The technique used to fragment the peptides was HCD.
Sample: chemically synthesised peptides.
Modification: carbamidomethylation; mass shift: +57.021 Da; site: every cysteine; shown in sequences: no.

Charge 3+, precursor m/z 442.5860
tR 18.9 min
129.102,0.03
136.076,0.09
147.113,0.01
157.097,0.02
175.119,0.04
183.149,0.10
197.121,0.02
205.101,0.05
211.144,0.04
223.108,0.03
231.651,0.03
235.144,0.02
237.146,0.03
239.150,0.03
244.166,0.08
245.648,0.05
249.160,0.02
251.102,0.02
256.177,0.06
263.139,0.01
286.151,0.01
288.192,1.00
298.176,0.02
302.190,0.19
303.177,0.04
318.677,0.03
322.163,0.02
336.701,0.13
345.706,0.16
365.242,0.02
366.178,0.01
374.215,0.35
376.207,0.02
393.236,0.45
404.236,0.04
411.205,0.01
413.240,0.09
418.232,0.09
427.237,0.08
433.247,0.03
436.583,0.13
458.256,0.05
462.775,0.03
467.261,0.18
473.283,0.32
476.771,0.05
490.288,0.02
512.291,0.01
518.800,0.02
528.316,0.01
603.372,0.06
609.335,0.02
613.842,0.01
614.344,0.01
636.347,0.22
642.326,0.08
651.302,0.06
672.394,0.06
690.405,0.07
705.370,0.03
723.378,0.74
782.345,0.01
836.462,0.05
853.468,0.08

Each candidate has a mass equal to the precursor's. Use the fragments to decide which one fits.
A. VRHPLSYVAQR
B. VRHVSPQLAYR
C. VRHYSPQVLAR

A

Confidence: almost certain, 99%
Peak identities: y1 +R = 175.119; y2 +Q = 303.177; y3 +A = 374.215; y4 +V = 473.283; y4^2+ = 237.146; y5 +Y = 636.347; y5^2+ = 318.677; y6 +S = 723.378; y7 +L = 836.462; y8^2+ +P = 467.261; y10^2+ +RH = 613.842; b2 +VR = 256.177; b3 +H = 393.236; b3^2+ = 197.121; b4 +P = 490.288; b4^2+ = 245.648; b5 +L = 603.372; b5^2+ = 302.190; b6 +S = 690.405; b6^2+ = 345.706; b7 +Y = 853.468; b7^2+ = 427.237; b8^2+ +V = 476.771; b9^2+ +A = 512.291; y2-17 = 286.151; y6-18 = 705.370; y8-18^2+ = 458.256; b2-17 = 239.150; b3-17 = 376.207; b6-18 = 672.394; b6-18^2+ = 336.701; b7-18^2+ = 418.232; a3 = 365.242; parent-18^3+ = 436.583; int. PL-28 = 183.149; int. PL = 211.144; int. SY-28 = 223.108; int. YV-28 = 235.144; int. SY = 251.102; int. YV = 263.139; int. PLS = 298.176; imm. Y = 136.076; y10^2+ isotope = 614.344